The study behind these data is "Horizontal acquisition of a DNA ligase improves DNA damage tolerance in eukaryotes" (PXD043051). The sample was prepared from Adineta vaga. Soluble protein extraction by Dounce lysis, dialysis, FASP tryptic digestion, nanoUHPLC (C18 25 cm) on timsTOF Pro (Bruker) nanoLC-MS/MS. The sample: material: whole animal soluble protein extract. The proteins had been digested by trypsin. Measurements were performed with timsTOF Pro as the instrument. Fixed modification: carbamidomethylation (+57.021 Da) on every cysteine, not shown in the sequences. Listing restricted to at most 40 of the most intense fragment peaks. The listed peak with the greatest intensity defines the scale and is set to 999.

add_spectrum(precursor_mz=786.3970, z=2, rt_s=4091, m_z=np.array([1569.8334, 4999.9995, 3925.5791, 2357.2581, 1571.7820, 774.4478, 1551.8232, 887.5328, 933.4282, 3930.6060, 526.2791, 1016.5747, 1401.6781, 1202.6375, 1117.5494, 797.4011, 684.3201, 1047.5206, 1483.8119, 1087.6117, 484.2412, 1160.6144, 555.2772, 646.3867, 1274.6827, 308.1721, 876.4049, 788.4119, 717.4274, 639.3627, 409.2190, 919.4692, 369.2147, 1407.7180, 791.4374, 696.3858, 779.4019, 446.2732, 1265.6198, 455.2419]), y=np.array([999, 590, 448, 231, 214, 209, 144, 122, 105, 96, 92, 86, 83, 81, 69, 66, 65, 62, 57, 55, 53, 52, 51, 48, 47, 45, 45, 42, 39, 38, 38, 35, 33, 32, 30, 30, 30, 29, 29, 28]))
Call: GIHFALGPMMNIDR [high, 90%]
Formula: C69H110N20O18S2; Calculated monoisotopic mass: 1570.7748 Da; Mass error: +2.9 ppm; Cleavages seen: 6 of 13; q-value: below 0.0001
Fragment ions:
m/z 308.1721: b3
m/z 455.2419: b4
m/z 526.2791: b5
m/z 639.3627: b6
m/z 696.3858: b7
m/z 876.4049: y7
m/z 933.4282: y8
m/z 1117.5494: y10
m/z 1265.6198: b12-NH3
m/z 1401.6781: y12
m/z 1571.7820: precursor